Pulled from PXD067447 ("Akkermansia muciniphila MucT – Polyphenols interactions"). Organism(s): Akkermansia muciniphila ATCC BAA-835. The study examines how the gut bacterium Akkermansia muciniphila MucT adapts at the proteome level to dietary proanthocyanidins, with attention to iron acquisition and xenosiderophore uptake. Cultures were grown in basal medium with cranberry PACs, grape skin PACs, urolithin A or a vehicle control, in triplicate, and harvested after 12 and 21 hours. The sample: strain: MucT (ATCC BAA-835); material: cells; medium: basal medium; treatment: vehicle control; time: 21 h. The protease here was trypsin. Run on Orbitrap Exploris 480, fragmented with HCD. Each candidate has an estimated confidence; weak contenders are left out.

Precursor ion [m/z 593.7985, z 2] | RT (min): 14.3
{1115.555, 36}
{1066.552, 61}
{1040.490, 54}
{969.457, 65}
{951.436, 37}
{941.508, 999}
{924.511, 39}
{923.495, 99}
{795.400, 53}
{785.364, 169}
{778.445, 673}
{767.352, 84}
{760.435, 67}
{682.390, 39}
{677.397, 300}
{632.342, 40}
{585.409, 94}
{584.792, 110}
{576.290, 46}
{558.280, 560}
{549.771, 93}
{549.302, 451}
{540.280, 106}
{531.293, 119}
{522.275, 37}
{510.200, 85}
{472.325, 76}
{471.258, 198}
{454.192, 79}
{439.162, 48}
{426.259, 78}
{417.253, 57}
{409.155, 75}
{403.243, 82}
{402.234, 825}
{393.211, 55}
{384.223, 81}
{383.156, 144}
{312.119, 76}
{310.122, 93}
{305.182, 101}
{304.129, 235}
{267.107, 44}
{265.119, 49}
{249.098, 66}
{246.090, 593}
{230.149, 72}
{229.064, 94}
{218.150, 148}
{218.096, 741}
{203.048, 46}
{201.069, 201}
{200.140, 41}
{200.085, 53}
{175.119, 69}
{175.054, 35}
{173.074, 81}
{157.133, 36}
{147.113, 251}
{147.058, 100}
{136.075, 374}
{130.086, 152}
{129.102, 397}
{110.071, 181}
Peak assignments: 147.113 y1 +K, 218.150 y2 +A, 305.182 y3 +S, 402.234 y4 +P, 549.302 y5 +F, 677.397 y6 +K, 778.445 y7 +T, 941.508 y8 +Y, 471.258 y8++, 1115.555 y9 +C(+71.04), 558.280 y9++, 246.090 b2 +AC(+71.04), 409.155 b3 +Y, 510.200 b4 +T, 785.364 b6 +KF, 969.457 b8 +PS, 1040.490 b9 +A, 129.102 y1-H2O, 130.086 y1-NH3, 200.140 y2-H2O, 384.223 y4-H2O, 531.293 y5-H2O, 760.435 y7-H2O, 923.495 y8-H2O, 549.771 y9-NH3++, 767.352 b6-H2O, 951.436 b8-H2O, 218.096 a2, 584.792 p-H2O++, 230.149 int TK, 265.119 int YT, 393.211 int YTK, 439.162 int C(+71.04)YT, 540.280 int YTKF, 136.075 imm(Y)
Rank 1: AC(+71.04)YTKFPSAK (highly likely, 90%)
Molecular formula: C54H83N13O15S | Share of listed intensity explained: 78% | Backbone bonds with an ion: 9 of 9 | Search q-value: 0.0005 | Source protein: Tetratricopeptide TPR_2 repeat protein (Amuc_0544, B2UP12) | Location: 101-110 | Protein's organism: Akkermansia muciniphila | Observed mass: 1185.582 Da | Order not shown by the fragments: none